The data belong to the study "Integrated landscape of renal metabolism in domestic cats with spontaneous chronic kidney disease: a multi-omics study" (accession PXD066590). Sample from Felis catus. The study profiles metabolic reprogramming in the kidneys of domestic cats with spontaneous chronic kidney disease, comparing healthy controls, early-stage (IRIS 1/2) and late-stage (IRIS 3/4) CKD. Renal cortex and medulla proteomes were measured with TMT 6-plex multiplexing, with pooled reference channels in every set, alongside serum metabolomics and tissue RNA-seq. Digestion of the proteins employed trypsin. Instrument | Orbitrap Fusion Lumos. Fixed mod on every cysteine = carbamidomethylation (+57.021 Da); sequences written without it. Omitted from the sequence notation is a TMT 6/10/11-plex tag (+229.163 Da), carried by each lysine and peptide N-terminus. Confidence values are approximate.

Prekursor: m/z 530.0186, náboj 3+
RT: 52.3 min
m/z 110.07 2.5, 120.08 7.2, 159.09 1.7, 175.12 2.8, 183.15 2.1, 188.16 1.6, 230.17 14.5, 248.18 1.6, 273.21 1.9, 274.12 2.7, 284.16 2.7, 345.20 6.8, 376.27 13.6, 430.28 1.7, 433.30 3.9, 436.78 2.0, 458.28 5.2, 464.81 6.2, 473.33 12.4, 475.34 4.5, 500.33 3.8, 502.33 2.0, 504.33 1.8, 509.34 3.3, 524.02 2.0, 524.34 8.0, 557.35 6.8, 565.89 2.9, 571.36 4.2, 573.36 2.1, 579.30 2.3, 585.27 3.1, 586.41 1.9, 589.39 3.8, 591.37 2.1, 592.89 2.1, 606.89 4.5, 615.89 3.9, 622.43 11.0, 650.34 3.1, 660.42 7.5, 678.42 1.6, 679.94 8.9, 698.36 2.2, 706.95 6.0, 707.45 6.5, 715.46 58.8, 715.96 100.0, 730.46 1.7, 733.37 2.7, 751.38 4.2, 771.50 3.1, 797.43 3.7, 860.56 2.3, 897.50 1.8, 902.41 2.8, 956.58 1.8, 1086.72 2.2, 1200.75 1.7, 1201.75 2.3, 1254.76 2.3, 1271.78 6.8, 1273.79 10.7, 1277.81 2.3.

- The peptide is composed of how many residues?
  8 amino acid residues.

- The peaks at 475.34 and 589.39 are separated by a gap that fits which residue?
  The residue mass of asparagine (N) is 114.04, which matches the gap of 114.05.

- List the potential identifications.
  DLLKANVK, probability 99%

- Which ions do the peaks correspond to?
  230.17: cleaved tag, 345.20: b1, 376.27: y1, 430.28: a2, 458.28: b2, 464.81: b4(2+), 475.34: y2, 500.33: b5(2+), 509.34: y5(2+), 524.02: prec-18(3+), 524.34: prec-17(3+), 557.35: b6(2+), 565.89: y6(2+), 571.36: b3, 589.39: y3, 606.89: b7(2+), 622.43: y7(2+), 660.42: y4

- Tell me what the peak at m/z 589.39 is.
  Peak at m/z 589.39, assigned y3: the last 3 residues (NVK), charge 1+.

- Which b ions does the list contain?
  b1, b2, b3, b4, b5, b6 and b7.

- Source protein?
  Malate dehydrogenase, cytoplasmic (MDH1, Q7YRU4), residues 100 to 107.